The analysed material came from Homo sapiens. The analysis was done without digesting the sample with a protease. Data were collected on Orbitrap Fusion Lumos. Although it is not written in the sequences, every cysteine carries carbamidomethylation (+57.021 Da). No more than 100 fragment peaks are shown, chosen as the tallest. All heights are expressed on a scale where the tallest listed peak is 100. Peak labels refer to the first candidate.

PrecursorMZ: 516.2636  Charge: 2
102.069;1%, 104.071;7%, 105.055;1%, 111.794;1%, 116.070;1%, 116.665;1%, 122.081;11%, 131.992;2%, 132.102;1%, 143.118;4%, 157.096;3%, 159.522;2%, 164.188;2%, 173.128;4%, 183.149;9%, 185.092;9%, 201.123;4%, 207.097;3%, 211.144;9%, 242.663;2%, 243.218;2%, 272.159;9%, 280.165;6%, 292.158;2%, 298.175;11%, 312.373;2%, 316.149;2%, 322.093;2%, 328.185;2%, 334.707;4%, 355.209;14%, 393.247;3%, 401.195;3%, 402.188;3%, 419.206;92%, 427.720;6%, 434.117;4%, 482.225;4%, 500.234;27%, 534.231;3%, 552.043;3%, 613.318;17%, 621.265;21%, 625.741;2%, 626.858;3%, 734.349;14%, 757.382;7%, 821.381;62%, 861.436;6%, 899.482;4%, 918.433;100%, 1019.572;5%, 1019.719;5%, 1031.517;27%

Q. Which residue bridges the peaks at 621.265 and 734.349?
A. Difference 113.084, in line with leucine or isoleucine (L/I) (residue mass 113.084).

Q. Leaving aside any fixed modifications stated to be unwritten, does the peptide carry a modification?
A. Yes. Mods: oxidation on M9.

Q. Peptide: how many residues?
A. Length: 9 residues.

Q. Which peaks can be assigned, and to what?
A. 157.096: int. PS-28, 173.128: int. SI-28, 183.149: a2, 185.092: int. PS, 201.123: int. SI, 211.144: b2, 280.165: b3-18, 298.175: b3, 316.149: int. ISD, 355.209: y3-64, 393.247: b4-18, 401.195: y3-18, 419.206: y3, 500.234: int. PSISD, 534.231: y4, 613.318: b6, 621.265: y5, 734.349: y6, 757.382: y7-64, 821.381: y7, 918.433: y8, 1031.517: precursor

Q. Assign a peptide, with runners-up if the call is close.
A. {"LPSISDPRM(ox)": "99%"}

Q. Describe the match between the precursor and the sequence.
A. The expected m/z is 516.2631, making the error +0.9 ppm.

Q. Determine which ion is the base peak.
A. Ion y8 is the peak at m/z 918.433: the last 8 residues (PSISDPRM), charge 1+.

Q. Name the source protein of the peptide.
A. Runt-related transcription factor 1 (RUNX1, Q01196), residues 312 to 320.